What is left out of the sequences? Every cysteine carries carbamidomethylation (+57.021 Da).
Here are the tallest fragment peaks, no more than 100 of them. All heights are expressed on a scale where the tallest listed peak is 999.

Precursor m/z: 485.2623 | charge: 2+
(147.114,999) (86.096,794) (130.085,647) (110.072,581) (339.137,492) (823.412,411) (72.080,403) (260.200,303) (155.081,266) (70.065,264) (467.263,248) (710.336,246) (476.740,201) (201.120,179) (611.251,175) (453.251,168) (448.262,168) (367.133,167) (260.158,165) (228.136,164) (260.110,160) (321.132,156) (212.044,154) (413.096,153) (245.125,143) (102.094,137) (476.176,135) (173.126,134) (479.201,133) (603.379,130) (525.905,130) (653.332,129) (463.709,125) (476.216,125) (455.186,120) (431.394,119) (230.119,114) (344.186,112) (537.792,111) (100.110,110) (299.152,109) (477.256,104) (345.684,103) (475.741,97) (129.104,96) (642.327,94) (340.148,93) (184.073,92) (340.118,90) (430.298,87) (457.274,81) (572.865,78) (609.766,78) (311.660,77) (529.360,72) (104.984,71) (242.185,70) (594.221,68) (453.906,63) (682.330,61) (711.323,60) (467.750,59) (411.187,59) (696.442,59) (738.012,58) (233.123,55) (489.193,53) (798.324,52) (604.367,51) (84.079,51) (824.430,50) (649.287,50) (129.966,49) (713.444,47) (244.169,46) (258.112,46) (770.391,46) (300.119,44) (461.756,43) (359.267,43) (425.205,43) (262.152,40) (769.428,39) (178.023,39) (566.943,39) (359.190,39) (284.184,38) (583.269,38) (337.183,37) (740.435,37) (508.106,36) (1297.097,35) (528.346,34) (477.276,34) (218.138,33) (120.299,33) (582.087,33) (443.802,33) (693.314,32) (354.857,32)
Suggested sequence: S[Formyl]NHPFVIK
How sure: low, 45%
Close rivals: [Formyl]-SNHPFVIK - very low, 25%
Localization is not certain.
Interpreted peaks (top candidate):
P immonium	70.065
V immonium	72.080
L/I immonium	86.096
H immonium	110.072
y1-H2O	129.104
y1-NH3	130.085
y1	147.114
y2-H2O	242.185
y2	260.200
a3	339.137
y3	359.267
b3	367.133
prec-NH3++	476.740
a5	583.269
b5-NH3	594.221
y5	603.379
b5	611.251
a6	682.330
b6	710.336
y6	740.435
b7	823.412

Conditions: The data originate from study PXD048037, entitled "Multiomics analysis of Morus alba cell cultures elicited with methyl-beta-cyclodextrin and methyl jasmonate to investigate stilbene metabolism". Species: Morus alba. Sample conditions: material: suspension culture cells; extract: total protein, phenol extraction, tryptic digest; time: 24 h. The proteins were cleaved with trypsin. Setup: 6550 iFunnel Q-TOF LC/MS, CID.